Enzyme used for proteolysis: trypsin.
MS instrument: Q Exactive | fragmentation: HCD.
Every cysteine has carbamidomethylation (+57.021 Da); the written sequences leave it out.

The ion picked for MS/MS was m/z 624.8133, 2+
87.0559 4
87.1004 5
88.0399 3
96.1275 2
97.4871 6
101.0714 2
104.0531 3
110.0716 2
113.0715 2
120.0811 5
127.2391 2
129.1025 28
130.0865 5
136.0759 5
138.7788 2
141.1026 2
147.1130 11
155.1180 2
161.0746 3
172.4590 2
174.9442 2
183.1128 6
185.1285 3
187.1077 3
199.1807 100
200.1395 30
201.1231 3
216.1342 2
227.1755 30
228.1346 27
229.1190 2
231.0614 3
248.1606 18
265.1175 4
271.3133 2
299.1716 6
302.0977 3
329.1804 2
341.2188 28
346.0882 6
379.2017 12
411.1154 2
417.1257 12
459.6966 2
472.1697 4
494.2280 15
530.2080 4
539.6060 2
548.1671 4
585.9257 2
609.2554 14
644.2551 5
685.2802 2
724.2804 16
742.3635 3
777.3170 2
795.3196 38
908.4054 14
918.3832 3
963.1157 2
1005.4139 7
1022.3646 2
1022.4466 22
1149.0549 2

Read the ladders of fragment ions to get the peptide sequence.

Precursor (2+) at m/z 624.8133: neutral mass 1247.612 Da.

We read the y series from the C-terminus, starting from water plus a proton (19.018):
y1 147.1130: +128.0952 = K
y2 248.1606: +101.0476 = T
y3 379.2017: +131.0411 = M
y4 494.2280: +115.0263 = D
y5 609.2554: +115.0274 = D
y6 724.2804: +115.0250 = D
y7 795.3196: +71.0392 = A
y8 908.4054: +113.0858 = L/I
y9 1022.4466: +114.0412 = N
Delta mass, final y ion to intact peptide (MH+): 226.17 = perhaps L/I + L/I

b series, read from the N-terminus, beginning at a proton (1.007):
b2 227.1755: +226.1682 = perhaps L/I + L/I
b3 341.2188: +114.0433 = N

These steps get as far as (226.1682 Da)NLADDDMTK, leaving the gaps open. L = Leu or Ile.

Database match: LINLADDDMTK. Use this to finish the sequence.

226.1682 Da is LI, whose residues add up to 226.168.
Calculated mass 1247.607 Da; observed 1247.612 Da.

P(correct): 99%
Assignments: 87.0559 -> imm. N, 88.0399 -> imm. D, 104.0531 -> imm. M, 129.1025 -> y1-H2O, 130.0865 -> y1-NH3, 147.1130 -> y1, 185.1285 -> internal LA, 199.1807 -> a2, 200.1395 -> internal IN-CO, 227.1755 -> b2, 228.1346 -> internal IN, 231.0614 -> internal DD, 248.1606 -> y2, 299.1716 -> internal NLA, 302.0977 -> internal ADD, 341.2188 -> b3, 346.0882 -> internal DDD, 379.2017 -> y3, 417.1257 -> internal ADDD, 494.2280 -> y4, 609.2554 -> y5, 724.2804 -> y6, 795.3196 -> y7, 908.4054 -> y8, 1005.4139 -> y9-NH3, 1022.4466 -> y9